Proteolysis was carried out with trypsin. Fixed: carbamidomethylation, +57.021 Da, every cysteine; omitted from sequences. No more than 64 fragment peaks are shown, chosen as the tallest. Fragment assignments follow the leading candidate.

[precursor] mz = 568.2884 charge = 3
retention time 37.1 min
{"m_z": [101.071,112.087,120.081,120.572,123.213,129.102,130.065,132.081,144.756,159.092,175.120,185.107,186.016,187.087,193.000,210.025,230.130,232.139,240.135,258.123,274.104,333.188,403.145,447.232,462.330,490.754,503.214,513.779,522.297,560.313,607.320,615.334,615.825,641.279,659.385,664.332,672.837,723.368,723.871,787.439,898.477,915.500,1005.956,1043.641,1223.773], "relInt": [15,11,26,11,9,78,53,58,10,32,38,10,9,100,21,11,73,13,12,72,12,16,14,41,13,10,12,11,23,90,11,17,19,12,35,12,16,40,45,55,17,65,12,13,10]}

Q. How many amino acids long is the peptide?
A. 15 amino acid residues.

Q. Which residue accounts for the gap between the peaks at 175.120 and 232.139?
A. The spacing of 57.019 matches glycine (G), whose residue mass is 57.021.

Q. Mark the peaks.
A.
m/z 175.12: y1 +R
m/z 232.14: y2 +G
m/z 333.19: y3 +T
m/z 447.23: y4 +N
m/z 560.31: y5 +L
m/z 659.39: y6 +V
m/z 787.44: y7 +Q
m/z 915.50: y8 +Q
m/z 522.30: y9^2+ +K
m/z 615.33: y11^2+ +GE
m/z 672.84: y12^2+ +D
m/z 723.37: y13^2+ +T
m/z 258.12: b2 +AW
m/z 898.48: y8-NH3
m/z 513.78: y9-NH3^2+
m/z 664.33: y12-NH3^2+
m/z 230.13: a2
m/z 274.10: int(TDG)
m/z 403.15: int(TDGE)
m/z 101.07: imm(Q)
m/z 112.09: imm(R-NH3)
m/z 159.09: imm(W)
m/z 723.87: y13^2+ isotope

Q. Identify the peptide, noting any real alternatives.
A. AWTDGEKQQVLNTGR, very strong, 99%

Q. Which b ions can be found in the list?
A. b2.

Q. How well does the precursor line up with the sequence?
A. The theoretical value, m/z 568.2884, yields a relative error of 0.0 ppm.

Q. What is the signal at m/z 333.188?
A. The identity of the m/z 333.188 peak is y3: the last 3 residues (TGR), charge 1+.